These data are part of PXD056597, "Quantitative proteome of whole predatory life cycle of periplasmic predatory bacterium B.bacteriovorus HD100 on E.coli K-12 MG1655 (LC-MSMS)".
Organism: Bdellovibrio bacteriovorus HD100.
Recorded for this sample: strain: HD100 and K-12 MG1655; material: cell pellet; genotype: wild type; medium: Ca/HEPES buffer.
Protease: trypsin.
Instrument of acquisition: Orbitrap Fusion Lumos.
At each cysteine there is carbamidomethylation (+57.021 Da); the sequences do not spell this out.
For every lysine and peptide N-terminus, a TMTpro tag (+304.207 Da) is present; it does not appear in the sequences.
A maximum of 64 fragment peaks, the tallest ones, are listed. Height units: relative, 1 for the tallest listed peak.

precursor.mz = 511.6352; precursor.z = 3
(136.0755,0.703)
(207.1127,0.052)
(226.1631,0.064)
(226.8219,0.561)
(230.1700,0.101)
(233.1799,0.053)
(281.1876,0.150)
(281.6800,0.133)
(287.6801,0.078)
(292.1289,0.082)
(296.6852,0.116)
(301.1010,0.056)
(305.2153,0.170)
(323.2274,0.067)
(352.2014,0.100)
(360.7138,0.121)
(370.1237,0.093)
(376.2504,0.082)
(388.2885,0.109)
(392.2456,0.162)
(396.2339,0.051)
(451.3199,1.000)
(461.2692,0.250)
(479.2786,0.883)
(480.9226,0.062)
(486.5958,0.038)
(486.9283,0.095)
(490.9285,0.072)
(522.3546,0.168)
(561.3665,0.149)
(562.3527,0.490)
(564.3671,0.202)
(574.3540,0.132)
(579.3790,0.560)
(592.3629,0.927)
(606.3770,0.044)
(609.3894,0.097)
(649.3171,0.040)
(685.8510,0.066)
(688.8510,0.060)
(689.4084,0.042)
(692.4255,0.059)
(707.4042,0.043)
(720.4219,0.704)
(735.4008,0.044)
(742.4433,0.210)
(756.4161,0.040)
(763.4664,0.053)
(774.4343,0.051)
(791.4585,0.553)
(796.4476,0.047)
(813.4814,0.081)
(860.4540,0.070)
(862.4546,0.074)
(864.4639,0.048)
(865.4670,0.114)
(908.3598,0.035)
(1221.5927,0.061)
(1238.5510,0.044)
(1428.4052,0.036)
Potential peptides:
* SSLQAYQK (confident, 99%)
Monoisotopic mass: 1531.8855 Da
Mass error: -1.2 ppm
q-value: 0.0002
Protein's organism: Bdellovibrio bacteriovorus
Order not fixed by the main ion series: none
Identified fragments:
(136.0755,0.703) Imm-Y
(207.1127,0.052) unknown
(226.1631,0.064) y1 2+
(226.8219,0.561) unknown
(230.1700,0.101) unknown
(233.1799,0.053) unknown
(281.1876,0.150) unknown
(281.6800,0.133) y2-NH3 2+
(287.6801,0.078) unknown
(292.1289,0.082) int(YQ)
(296.6852,0.116) unknown
(301.1010,0.056) unknown
(305.2153,0.170) tag ion
(323.2274,0.067) unknown
(352.2014,0.100) unknown
(360.7138,0.121) unknown
(370.1237,0.093) unknown
(376.2504,0.082) unknown
(388.2885,0.109) unknown
(392.2456,0.162) b1
(396.2339,0.051) unknown
(451.3199,1.000) y1
(461.2692,0.250) b2-H2O
(479.2786,0.883) b2
(480.9226,0.062) unknown
(486.5958,0.038) unknown
(486.9283,0.095) unknown
(490.9285,0.072) unknown
(522.3546,0.168) unknown
(561.3665,0.149) y2-H2O
(562.3527,0.490) y2-NH3
(564.3671,0.202) a3
(574.3540,0.132) b3-H2O
(579.3790,0.560) y2
(592.3629,0.927) b3
(606.3770,0.044) unknown
(609.3894,0.097) unknown
(649.3171,0.040) unknown
(685.8510,0.066) unknown
(688.8510,0.060) unknown
(689.4084,0.042) unknown
(692.4255,0.059) a4
(707.4042,0.043) unknown
(720.4219,0.704) b4
(735.4008,0.044) unknown
(742.4433,0.210) y3
(756.4161,0.040) unknown
(763.4664,0.053) a5
(774.4343,0.051) b5-NH3
(791.4585,0.553) b5
(796.4476,0.047) y4-NH3
(813.4814,0.081) y4
(860.4540,0.070) unknown
(862.4546,0.074) unknown
(864.4639,0.048) unknown
(865.4670,0.114) unknown
(908.3598,0.035) unknown
(1221.5927,0.061) unknown
(1238.5510,0.044) unknown
(1428.4052,0.036) unknown